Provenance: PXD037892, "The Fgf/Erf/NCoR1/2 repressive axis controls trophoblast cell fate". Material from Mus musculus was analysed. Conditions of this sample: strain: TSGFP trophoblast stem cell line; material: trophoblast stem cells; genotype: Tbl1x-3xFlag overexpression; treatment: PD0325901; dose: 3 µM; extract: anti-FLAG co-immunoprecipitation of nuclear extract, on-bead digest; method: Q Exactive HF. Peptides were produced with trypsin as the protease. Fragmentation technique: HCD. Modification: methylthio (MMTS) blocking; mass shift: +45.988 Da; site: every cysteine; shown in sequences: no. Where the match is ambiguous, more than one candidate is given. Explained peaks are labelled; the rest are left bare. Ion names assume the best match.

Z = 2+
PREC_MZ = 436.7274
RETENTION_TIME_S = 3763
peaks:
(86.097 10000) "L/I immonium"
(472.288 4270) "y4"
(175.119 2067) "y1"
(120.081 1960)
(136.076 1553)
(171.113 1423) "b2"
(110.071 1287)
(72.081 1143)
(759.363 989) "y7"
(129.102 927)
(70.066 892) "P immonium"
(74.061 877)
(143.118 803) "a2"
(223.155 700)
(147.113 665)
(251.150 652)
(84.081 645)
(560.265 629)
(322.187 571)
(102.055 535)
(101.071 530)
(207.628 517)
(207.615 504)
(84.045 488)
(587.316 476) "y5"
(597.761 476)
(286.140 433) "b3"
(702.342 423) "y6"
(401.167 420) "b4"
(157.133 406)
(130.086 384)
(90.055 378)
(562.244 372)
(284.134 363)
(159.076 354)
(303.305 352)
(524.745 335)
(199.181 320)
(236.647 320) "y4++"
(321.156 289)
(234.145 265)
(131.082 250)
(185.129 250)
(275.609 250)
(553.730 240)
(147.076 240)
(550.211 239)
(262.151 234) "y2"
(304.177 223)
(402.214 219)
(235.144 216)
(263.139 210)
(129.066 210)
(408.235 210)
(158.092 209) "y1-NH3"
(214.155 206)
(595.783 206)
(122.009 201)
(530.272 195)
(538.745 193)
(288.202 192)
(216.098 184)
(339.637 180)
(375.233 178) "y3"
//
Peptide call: LGDDPLSR (confident, 99%)
Modified residues: none
Molecular formula: C36H61N11O14
Calculated mass: 871.4399 Da
Precursor mass error: +0.3 ppm
Explained intensity: 50%
Cleavages seen: 7 of 7
Species: Mus musculus
Stretches of unproven order: none